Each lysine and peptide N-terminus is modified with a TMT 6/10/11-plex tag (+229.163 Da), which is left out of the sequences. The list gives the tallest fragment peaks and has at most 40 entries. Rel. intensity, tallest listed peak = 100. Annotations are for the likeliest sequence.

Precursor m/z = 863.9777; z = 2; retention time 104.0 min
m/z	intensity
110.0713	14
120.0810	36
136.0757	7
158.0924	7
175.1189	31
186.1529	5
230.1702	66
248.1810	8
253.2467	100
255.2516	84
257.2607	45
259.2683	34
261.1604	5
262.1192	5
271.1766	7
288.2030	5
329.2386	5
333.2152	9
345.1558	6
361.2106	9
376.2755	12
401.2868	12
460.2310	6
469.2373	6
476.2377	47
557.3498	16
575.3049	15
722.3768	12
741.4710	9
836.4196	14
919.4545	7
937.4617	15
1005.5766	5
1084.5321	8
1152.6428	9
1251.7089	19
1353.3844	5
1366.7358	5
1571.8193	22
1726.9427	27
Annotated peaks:
230.17  tag ion
476.24  b2
120.08  imm. F
175.12  y1
1726.94  prec
1251.71  y10
575.30  b3
937.46  b6
836.42  b5
722.38  b4
401.29  y3
1152.64  y9
333.22  a1
361.21  b1
1084.53  b7
158.09  y1-NH3
271.18  y2-NH3
919.45  b6-H2O
288.20  y2
1005.58  y8
1366.74  y11
Matches: {"MDVFNTFIELLR": "firm"}
Chemical formula: C77[13C]4H128N17[15N]O21S; Theoretical neutral mass: 1725.9327 Da; Bonds covered: 10 of 11; Protein: Cullin-associated NEDD8-dissociated protein 1 (KIW84_040019, A0A9D4X8W1); Organism: Pisum sativum; Precursor neutral mass: 1725.941 Da; Stretches of unproven order: I8-E9

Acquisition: Sample: Lathyrus oleraceus subsp. oleraceus. Sample conditions: material: seed protein isolate. Digestion of the proteins employed trypsin. Acquisition instrument: Q Exactive.